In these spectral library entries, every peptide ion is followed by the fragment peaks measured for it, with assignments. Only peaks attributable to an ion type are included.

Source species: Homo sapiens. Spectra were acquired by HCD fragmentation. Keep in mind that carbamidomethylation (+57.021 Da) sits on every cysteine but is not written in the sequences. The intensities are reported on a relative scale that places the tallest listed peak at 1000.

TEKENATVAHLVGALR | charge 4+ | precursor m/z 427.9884
110.071	416 (Imm-H)
158.092	37 (y1-NH3)
173.128	143 (int(TV-CO))
175.118	135 (y1)
181.108	68 (int(AH-CO))
201.123	60 (int(TV))
203.102	203 (a2)
209.103	175 (int(AH))
223.155	52 (int(HL-CO))
231.097	108 (b2)
251.149	85 (int(HL))
271.175	44 (y2-NH3)
288.202	42 (y2)
308.171	118 (int(VAH))
322.186	78 (int(AHL))
328.648	24 (b6-NH3^2)
359.238	43 (y3)
383.239	474 (y7^2)
409.216	59 (int(TVAH))
416.260	700 (y4)
418.757	316 (y8^2)
421.255	53 (int(VAHL))
468.293	237 (y9^2)
470.221	38 (b4-H2O)
493.618	78 (y14^3)
515.329	1000 (y5)
518.817	350 (y10^2)
532.261	23 (b10-H2O^2)
532.759	23 (b10-H2O^2 13C)
536.634	75 (y15^3)
541.264	24 (b10^2)
554.333	89 (y11^2)
585.248	24 (b5-NH3)
602.276	87 (b5)
611.360	61 (y12^2)
628.412	718 (y6)
666.871	38 (y13-H2O^2)
667.361	43 (y13-NH3^2)
673.314	79 (b6)
675.873	67 (y13^2)
765.470	247 (y7)
836.508	260 (y8)
926.454	46 (b9-H2O)
935.577	40 (y9)
944.463	51 (b9)
Confidence: high

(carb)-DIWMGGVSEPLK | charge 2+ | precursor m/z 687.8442
102.056	54 (Imm-E)
104.053	62 (Imm-M)
129.103	99 (y1-H2O)
130.087	59 (y1-NH3)
147.113	155 (y1)
159.041	16 (b1)
159.092	1000 (Imm-W)
183.150	83 (int(PL-CO))
199.072	19 (int(SE-H2O))
211.145	63 (int(PL))
217.083	19 (int(SE))
244.130	52 (a2)
246.092	29 (int(MGG))
260.198	89 (y2)
272.125	104 (b2)
272.177	21 (int(IW-CO))
300.172	43 (int(IW))
314.136	27 (int(SEP))
339.241	19 (y3-H2O)
357.251	408 (y3)
373.173	16 (int(GVSE))
430.213	18 (a3)
458.206	97 (b3)
468.284	53 (y4-H2O)
486.295	25 (y4)
573.327	67 (y5)
672.394	16 (y6)
729.417	30 (y7)
786.440	175 (y8)
917.482	88 (y9)
Confidence: high

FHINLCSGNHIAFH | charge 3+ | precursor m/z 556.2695
110.072	802 (Imm-H)
120.081	669 (Imm-F)
133.043	216 (Imm-C(cam))
156.077	630 (y1)
185.128	78 (int(IA))
191.118	131 (int(AF-CO))
200.140	172 (int(IN-CO))
219.113	136 (int(AF))
228.134	273 (int(IN))
257.139	233 (a2)
285.134	1000 (b2)
303.145	111 (y2)
312.666	81 (y5^2)
341.218	77 (int(INL))
374.182	150 (y3)
398.220	188 (b3)
487.267	108 (y4)
507.246	440 (y13^3)
521.730	87 (y9^2)
550.598	103 (p-NH3^3)
578.269	133 (y10^2)
590.768	89 (b10^2)
624.327	76 (y5)
625.343	94 (b5)
635.292	192 (y11^2)
682.832	92 (b12^2)
683.321	123 (y12-NH3^2)
691.834	187 (y12^2)
692.337	205 (y12^2 13C)
882.416	125 (y8)
1042.440	117 (y9)
Confidence: high

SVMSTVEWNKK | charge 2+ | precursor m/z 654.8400
129.103	179 (y1-H2O)
130.087	51 (y1-NH3)
147.113	128 (y1)
159.113	1000 (a2)
187.108	747 (b2)
191.085	40 (int(MS-CO))
219.080	83 (int(MS))
275.211	31 (y2)
301.131	32 (int(WN))
318.150	184 (b3)
372.225	26 (y3-NH3)
389.251	99 (y3)
405.180	37 (b4)
443.742	88 (y7-H2O^2)
488.214	39 (b5-H2O)
496.266	145 (y8^2)
552.784	33 (y9-H2O^2)
558.304	35 (y4-NH3)
561.785	607 (y9^2)
575.333	279 (y4)
587.287	36 (b6-H2O)
645.834	47 (p-H2O^2)
704.372	377 (y5)
803.443	325 (y6)
904.491	314 (y7)
974.501	30 (y8-NH3)
991.521	684 (y8)
1105.543	46 (y9-NH3)
1122.565	752 (y9)
Confidence: fairly high

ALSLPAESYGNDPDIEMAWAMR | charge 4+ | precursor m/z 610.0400
136.076	417 (Imm-Y)
141.103	48 (int(PA-CO))
157.134	334 (a2)
159.092	182 (Imm-W)
169.098	72 (int(PA))
172.072	42 (int(GN))
173.129	68 (int(LS-CO))
175.119	177 (y1)
185.093	154 (int(DP-CO))
185.129	225 (b2)
201.124	77 (int(LS))
213.088	659 (int(DP))
243.135	81 (int(IE))
254.151	261 (b3-H2O)
258.124	73 (int(AW))
272.161	207 (b3)
273.629	66 (y4-NH3^2)
280.166	58 (int(SLP-H2O))
287.099	80 (int(GND))
289.135	74 (y2-NH3)
298.141	220 (int(PAE))
298.177	77 (int(SLP))
306.160	148 (y2)
326.172	176 (int(PDI))
328.114	81 (int(DPD))
360.170	53 (y3-NH3)
367.234	146 (b4-H2O)
377.197	474 (y3)
385.172	99 (int(PAES))
389.166	42 (int(MAW))
450.161	61 (int(YGND))
455.215	222 (int(PDIE))
546.250	47 (y4-NH3)
563.278	1000 (y4)
586.258	50 (int(PDIEM))
634.315	919 (y5)
657.296	43 (int(PDIEMA))
664.369	44 (b7-H2O)
751.396	55 (b8-H2O)
765.355	966 (y6)
876.390	100 (y7-H2O)
894.398	931 (y7)
1007.483	407 (y8)
1122.509	311 (y9)
1219.564	216 (y10)
Confidence: fairly high

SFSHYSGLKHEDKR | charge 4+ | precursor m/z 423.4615
110.071	824 (Imm-H)
120.080	575 (Imm-F)
136.075	338 (Imm-Y)
175.118	230 (y1)
197.104	63 (int(SH-CO))
207.112	1000 (a2)
225.096	393 (int(SH))
303.213	497 (y2)
342.672	190 (y5^2)
388.159	58 (int(SHY))
418.239	62 (y3)
457.234	112 (y11^3)
486.244	462 (y12^3)
547.281	111 (y4)
616.820	390 (y10^2)
684.332	231 (y5)
685.346	101 (y11^2)
Confidence: high